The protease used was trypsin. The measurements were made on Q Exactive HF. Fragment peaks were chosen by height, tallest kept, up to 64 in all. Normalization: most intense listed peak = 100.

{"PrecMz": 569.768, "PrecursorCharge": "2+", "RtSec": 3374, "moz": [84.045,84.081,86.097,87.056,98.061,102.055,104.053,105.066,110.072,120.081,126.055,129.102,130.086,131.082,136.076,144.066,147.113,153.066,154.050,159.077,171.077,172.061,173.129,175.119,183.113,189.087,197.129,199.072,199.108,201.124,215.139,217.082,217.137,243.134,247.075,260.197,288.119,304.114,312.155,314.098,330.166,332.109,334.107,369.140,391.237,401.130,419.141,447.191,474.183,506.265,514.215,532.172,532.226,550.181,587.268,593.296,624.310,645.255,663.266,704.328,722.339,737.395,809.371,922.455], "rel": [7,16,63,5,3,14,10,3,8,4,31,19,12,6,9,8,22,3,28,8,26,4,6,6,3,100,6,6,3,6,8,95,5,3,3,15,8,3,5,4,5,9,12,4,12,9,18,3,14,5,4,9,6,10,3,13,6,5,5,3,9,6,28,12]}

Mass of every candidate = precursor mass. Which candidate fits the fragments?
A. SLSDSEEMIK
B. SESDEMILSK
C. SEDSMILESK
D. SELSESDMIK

Selected: D, SELSESDMIK. Ion matches (b and y): 4 for A, 5 for B, 7 for C and 10 for D.

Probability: 99%
Interpreted peaks: 84.045 imm. E-H2O | 84.081 imm. K-NH3 | 86.097 imm. L/I | 102.055 imm. E | 104.053 imm. M | 129.102 y1-H2O | 130.086 y1-NH3 | 147.113 y1 | 173.129 int(LS-CO) | 183.113 int(LS-H2O) | 189.087 a2 | 199.072 b2-H2O | 201.124 int(LS) | 215.139 int(EL-CO) | 217.082 b2 | 243.134 int(EL) | 247.075 int(DM) | 260.197 y2 | 304.114 int(SES) | 312.155 b3-H2O | 314.098 int(ESD-H2O) | 330.166 b3 | 332.109 int(ESD) | 334.107 int(SDM) | 391.237 y3 | 419.141 int(SESD) | 447.191 int(SDMI) | 506.265 y4 | 593.296 y5 | 704.328 y6-H2O | 722.339 y6 | 809.371 y7 | 922.455 y8